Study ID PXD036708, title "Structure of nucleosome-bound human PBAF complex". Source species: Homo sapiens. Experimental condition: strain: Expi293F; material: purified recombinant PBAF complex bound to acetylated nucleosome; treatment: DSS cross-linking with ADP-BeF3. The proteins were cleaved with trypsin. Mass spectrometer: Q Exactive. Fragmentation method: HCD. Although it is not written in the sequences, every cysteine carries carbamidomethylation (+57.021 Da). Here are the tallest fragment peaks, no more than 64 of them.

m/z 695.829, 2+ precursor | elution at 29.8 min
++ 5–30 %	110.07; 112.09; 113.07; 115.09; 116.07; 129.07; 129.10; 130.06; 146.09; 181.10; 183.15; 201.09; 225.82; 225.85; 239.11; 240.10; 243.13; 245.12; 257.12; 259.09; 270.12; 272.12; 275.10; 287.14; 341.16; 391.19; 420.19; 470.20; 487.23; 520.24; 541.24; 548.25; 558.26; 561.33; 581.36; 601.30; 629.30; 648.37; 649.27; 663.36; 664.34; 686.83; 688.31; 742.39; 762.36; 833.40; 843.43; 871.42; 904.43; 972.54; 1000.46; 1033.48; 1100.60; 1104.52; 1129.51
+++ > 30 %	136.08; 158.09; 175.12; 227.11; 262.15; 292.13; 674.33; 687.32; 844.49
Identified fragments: 112.09: imm. R-NH3 | 158.09: y1-NH3 | 175.12: y1 | 201.09: internal AE | 243.13: internal LE | 245.12: y2-NH3 | 259.09: internal EE | 262.15: y2 | 270.12: b2-NH3 | 272.12: internal AEA | 287.14: b2 | 341.16: b3-NH3 | 391.19: y3 | 470.20: b4-NH3 | 487.23: b4 | 520.24: y4 | 541.24: b5-NH3 | 558.26: b5 | 601.30: a6 | 629.30: b6 | 649.27: y5 | 686.83: parent-H2O++ | 687.32: parent-NH3++ | 742.39: b7 | 762.36: y6 | 833.40: y7 | 843.43: a8 | 871.42: b8 | 904.43: y8 | 1000.46: b9 | 1033.48: y9 | 1104.52: y10 | 1129.51: b10
Rank 1: (+43.01)-SRAEAALEEESR (prob. 0.90)
Modified residues: carbamylation on the N-terminus | Monoisotopic mass: 1389.6484 Da | Cleavages seen: 10 of 11 | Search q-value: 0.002 | Protein: SWI/SNF-related matrix-associated actin-dependent regulator of chromatin subfamily E member 1 (SMARCE1, Q969G3) | Taxon: Homo sapiens